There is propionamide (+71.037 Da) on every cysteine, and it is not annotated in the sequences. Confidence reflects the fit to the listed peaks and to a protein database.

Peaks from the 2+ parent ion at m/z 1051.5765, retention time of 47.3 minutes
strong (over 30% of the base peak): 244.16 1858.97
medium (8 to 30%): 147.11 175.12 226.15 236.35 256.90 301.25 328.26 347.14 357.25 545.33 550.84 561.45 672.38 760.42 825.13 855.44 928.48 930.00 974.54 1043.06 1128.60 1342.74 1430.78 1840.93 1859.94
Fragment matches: no ion series assigned
Candidate sequences: unassigned

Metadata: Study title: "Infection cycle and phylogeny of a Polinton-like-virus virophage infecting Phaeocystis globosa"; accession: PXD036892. Sample conditions: method: Q Exactive HF. The protein sample was treated with trypsin for digestion. The data were collected using HCD fragmentation.